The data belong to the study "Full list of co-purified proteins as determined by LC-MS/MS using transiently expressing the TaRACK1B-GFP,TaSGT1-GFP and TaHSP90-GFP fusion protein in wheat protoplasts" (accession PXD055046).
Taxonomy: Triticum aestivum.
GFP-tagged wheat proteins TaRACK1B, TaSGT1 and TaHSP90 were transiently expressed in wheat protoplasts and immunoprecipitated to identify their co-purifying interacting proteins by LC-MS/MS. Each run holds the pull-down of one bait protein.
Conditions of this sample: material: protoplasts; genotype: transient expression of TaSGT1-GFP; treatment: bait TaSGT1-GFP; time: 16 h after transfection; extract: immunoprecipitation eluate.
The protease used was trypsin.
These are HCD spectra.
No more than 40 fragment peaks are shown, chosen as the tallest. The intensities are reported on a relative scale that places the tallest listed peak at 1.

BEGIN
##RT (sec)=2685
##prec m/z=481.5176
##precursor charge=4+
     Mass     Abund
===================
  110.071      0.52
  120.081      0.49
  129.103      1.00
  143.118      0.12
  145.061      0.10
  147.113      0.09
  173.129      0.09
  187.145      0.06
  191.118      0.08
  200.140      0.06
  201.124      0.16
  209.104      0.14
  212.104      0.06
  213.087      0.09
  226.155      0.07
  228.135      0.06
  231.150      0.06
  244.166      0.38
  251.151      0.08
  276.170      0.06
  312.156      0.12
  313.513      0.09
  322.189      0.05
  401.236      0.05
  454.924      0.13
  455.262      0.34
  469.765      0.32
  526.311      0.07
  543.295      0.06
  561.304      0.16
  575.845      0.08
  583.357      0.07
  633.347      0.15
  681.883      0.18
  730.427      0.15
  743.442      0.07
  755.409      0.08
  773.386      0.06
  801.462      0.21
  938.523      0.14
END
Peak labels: 147.113 = y1, 244.166 = y2, 455.262 = y4, 228.135 = y4^2+, 583.357 = y5, 730.427 = y6, 801.462 = y7, 401.236 = y7^2+, 938.523 = y8, 469.765 = y8^2+, 313.513 = y8^3+, 526.311 = y9^2+, 575.845 = y10^2+, 681.883 = y12^2+, 454.924 = y12^3+, 755.409 = y13^2+, 561.304 = b5, 773.386 = b7, 129.103 = y1-H2O, 226.155 = y2-H2O, 543.295 = b5-H2O, 145.061 = a2, 209.104 = HA internal, 212.104 = PN internal, 213.087 = PD internal, 251.151 = IH internal, 276.170 = KF internal, 312.156 = PDV internal, 322.189 = IHA internal, 110.071 = imm H, 120.081 = imm F
Peptide call: DGIKFPDVIHAFKPNPK
P(correct): 0.99
Runners-up: none in contention
Calculated mass: 1922.0414 Da
Precursor error: -0.1 ppm
Measured neutral mass: 1922.041 Da